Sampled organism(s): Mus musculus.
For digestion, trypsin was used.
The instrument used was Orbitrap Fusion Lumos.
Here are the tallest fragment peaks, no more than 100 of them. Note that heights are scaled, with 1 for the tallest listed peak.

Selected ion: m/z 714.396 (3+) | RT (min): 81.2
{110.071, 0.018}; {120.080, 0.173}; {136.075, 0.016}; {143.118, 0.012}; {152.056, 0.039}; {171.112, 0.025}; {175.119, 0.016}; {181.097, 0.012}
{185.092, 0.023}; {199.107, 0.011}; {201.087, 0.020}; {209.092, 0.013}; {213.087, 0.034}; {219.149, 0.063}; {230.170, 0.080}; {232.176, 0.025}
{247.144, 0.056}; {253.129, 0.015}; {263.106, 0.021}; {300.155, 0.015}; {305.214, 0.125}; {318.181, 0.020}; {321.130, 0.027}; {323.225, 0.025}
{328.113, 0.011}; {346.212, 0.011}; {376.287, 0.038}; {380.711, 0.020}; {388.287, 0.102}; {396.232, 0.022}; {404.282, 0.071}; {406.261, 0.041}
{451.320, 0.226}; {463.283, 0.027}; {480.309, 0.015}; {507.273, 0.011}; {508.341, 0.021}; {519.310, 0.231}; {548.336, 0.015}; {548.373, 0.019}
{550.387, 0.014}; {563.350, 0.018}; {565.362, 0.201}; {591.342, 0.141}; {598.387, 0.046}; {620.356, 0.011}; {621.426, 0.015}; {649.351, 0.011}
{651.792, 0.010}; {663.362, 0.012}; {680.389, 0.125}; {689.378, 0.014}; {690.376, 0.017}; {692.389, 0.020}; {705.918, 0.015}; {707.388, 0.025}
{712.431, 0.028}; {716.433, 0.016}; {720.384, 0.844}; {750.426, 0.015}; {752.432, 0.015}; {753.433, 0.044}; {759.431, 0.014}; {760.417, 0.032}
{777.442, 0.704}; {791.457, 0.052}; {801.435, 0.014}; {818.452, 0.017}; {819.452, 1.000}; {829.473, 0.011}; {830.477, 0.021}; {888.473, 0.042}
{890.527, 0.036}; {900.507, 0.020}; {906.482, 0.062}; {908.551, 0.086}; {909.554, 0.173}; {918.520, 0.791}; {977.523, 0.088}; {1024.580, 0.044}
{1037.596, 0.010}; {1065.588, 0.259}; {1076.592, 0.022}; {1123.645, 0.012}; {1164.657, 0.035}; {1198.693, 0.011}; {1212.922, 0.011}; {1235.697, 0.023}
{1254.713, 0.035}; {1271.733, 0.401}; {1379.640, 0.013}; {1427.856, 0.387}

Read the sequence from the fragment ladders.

Taking the precursor at m/z 714.396 with its charge of 3+, we get a neutral mass of 2140.166 Da.

y series, read from the C-terminus, starting from water plus a proton (19.018):
y1 451.320: +432.302 = K(+304.21)
y2 565.362: +114.042 = N
y3 680.389: +115.027 = D
y4 777.442: +97.053 = P
y5 906.482: +129.040 = E
y6 977.523: +71.041 = A
y7 1076.592: +99.069 = V
Intact peptide (MH+) less the final y ion: 1064.58 = an unread stretch

b series read N-terminus first; origin at a proton (1.007):
b1 406.261: +405.254 = T with the terminal +304.21
b2 463.283: +57.022 = G
b3 591.342: +128.059 = Q
b4 720.384: +129.042 = E
b5 819.452: +99.068 = V
b6 918.520: +99.068 = V
b7 1065.588: +147.068 = F
b8 1164.657: +99.069 = V
b9 1235.697: +71.040 = A

The sequence assigned to this spectrum is (+304.21)-TGQEVVFVAEPDNK(+304.21), and its computed mass is 2140.166 Da.

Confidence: 99%
Peak identities: 120.08 imm. F | 143.12 internal-VA-CO | 171.11 internal-VA | 185.09 internal-PD-CO | 201.09 internal-AE | 213.09 internal-PD | 219.15 internal-VF-CO | 247.14 internal-VF | 300.16 internal-VAE | 305.21 intact tag | 318.18 internal-FVA | 346.21 internal-VVF | 380.71 y4-NH3²⁺ | 406.26 b1 | 451.32 y1 | 463.28 b2 | 548.34 y2-NH3 | 563.35 a3 | 565.36 y2 | 591.34 b3 | 663.36 y3-NH3 | 680.39 y3 | 692.39 a4 | 720.38 b4 | 759.43 y4-H2O | 760.42 y4-NH3 | 777.44 y4 | 791.46 a5 | 801.44 b5-H2O | 819.45 b5 | 888.47 y5-H2O | 890.53 a6 | 900.51 b6-H2O | 906.48 y5 | 918.52 b6 | 977.52 y6 | 1037.60 a7 | 1065.59 b7 | 1076.59 y7 | 1164.66 b8 | 1235.70 b9